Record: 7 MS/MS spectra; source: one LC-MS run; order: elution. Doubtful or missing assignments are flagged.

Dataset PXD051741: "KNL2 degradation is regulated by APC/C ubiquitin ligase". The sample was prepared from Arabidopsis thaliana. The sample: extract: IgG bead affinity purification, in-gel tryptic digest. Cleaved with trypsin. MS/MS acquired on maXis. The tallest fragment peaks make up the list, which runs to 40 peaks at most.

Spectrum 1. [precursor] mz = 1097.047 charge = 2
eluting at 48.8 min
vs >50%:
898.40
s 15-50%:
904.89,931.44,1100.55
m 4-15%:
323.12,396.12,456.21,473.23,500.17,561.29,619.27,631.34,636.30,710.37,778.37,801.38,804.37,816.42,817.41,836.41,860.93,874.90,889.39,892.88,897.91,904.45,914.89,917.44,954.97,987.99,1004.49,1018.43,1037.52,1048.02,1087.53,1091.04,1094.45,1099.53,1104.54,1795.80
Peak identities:
b9: 804.37
b11 +SL: 1004.49
b12-H2O: 1087.53
Sequence: VTSASATGESLTSEQQNGLLVT, probability 0.60; else something unlisted, probability 0.40
Neutral mass: 2192.079 Da

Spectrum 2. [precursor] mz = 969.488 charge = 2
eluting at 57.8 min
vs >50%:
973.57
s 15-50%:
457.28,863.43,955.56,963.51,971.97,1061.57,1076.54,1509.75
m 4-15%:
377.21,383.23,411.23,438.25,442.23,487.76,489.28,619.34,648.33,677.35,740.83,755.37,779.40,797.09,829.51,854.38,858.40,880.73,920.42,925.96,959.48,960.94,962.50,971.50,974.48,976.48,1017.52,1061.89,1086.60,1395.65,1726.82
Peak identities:
y5: 489.28
y7 +ST: 677.35
y8 +W: 863.43
y9 +V: 962.50
y10 +V: 1061.57
y14: 1509.75
y14++: 755.37
b9: 976.48
y13-NH3: 1395.65
b4-H2O: 411.23
Sequence: IVSEPYGMVVWSTGIGSR, probability 0.90
Monoisotopic mass: 1936.9717 Da; Cleavages seen: 6 of 17; Neutral mass: 1936.961 Da

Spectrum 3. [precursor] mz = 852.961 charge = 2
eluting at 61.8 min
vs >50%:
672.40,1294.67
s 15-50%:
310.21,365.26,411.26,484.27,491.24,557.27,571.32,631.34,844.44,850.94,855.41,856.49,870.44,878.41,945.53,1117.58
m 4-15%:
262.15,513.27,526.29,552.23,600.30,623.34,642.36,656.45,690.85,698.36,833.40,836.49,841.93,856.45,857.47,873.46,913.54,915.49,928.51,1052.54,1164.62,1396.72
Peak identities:
y7: 870.44
y11: 1294.67
y12++ +T: 698.36
b3 +[Delta:H(2)C(2)]-LGI: 310.21
b4 +T: 411.26
b6 +PD: 623.34
prec-NH3++: 844.44
PDLVT internal: 526.29
Sequence: [Delta:H(2)C(2)]-LGITPDLVTYNTMIK, probability 0.40; else something unlisted, probability 0.60
Neutral mass: 1703.907 Da

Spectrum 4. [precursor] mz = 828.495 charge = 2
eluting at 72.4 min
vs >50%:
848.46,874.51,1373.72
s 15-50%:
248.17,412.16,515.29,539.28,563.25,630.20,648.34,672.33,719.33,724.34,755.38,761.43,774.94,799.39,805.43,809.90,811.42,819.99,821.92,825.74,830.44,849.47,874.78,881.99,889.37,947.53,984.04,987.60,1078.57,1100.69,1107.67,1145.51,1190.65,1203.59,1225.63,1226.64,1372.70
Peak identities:
y5: 648.34
y6 +L: 761.43
y7 +L: 874.51
y8 +I: 987.60
y9 +L: 1100.69
b6-NH3: 539.28
Sequence: QSLGGLLILLPQTFR, probability 0.90
Monoisotopic mass: 1654.9770 Da; Cleavages seen: 5 of 14; Neutral mass: 1654.975 Da

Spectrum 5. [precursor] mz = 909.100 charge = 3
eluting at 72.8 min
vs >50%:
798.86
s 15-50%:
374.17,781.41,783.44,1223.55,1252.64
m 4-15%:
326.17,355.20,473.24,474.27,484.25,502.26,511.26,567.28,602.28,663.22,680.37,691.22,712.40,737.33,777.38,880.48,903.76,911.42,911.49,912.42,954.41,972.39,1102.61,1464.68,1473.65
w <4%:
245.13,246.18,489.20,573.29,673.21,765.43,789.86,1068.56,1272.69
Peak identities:
y2 +VK: 246.18
y5 +GC[Trioxidation]L: 567.28
y6 +L: 680.37
y7 +T: 781.41
y10 +STV: 1068.56
y12 +PS: 1252.64
b4: 355.20
b5 +F: 502.26
b7 +PL: 712.40
b8 +A: 783.44
b14: 1473.65
b5-H2O: 484.25
b8-H2O: 765.43
a5: 474.27
PSSTVT internal: 573.29
PC[Carbamidomethyl]C[Carbamidomethyl]GDT internal: 691.22
Sequence: APSVFPLAPC[Carbamidomethyl]C[Carbamidomethyl]GDTPSSTVTLGC[Trioxidation]LVK, probability 0.35; else something unlisted, probability 0.65
Neutral mass: 2724.278 Da

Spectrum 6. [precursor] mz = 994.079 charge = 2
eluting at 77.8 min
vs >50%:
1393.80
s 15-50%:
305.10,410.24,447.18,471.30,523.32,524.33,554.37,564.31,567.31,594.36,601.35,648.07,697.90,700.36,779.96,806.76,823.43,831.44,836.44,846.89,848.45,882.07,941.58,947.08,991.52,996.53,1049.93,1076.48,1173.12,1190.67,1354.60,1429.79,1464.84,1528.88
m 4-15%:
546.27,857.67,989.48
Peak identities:
y5: 471.30
y8 +GGD: 700.36
y15: 1393.80
y16 +A: 1464.84
b5: 410.24
b6 +L: 523.32
b7 +A: 594.36
Sequence: [Delta:H(2)C(2)]-VLGGGLAPGSLILIGGDPGIGK, probability 0.40; else something unlisted, probability 0.60
Neutral mass: 1986.143 Da

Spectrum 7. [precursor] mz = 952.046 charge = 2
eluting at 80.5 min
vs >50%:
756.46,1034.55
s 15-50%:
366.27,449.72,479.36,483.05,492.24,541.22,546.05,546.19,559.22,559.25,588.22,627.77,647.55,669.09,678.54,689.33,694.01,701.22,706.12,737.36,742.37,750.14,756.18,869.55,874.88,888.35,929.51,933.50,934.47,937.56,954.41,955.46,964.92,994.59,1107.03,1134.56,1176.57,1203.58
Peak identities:
y11: 1034.55
b3 +[Delta:H(2)C(2)]-ILL: 366.27
b4 +L: 479.36
b6 +NY: 756.46
b7 +I: 869.55
Sequence: [Delta:H(2)C(2)]-ILLLNYIGGSTNTGILSK, probability 0.40; else something unlisted, probability 0.60
Neutral mass: 1902.077 Da